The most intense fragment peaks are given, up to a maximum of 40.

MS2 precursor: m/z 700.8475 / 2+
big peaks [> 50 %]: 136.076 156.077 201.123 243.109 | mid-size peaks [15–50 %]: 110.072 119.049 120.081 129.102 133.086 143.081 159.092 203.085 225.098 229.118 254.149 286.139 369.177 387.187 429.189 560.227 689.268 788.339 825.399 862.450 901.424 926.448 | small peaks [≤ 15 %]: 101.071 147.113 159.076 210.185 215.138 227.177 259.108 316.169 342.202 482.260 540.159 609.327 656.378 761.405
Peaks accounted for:
156.077 y1
243.109 y2
429.189 y3
560.227 y4
689.268 y5
788.339 y6
901.424 y7
229.118 b2
286.139 b3
387.187 b4
225.098 y2-H2O
369.177 b4-H2O
482.260 b5-H2O
201.123 a2
159.076 int. GT
215.138 int. TL
227.177 int. LL
342.202 int. LVE
110.072 immonium H
159.092 immonium W
Peptide matches:
1. DLGTLLVEMWSH | 99%
Molecular formula: C63H97N15O19S | Mass error: -0.1 ppm | Share of listed intensity explained: 58% | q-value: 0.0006 | From protein: Cyclic GMP-AMP synthase-like protein (CG7194, Q9VSH0) | Taxon: Drosophila melanogaster | Neutral mass: 1399.680 Da | Specificity: one end was not made by the enzyme | Residues whose order the peaks leave open: D1-L2

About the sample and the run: The sample originates from Drosophila melanogaster. Digestion of the proteins employed trypsin. Recorded with HCD fragmentation (instrument: Q Exactive).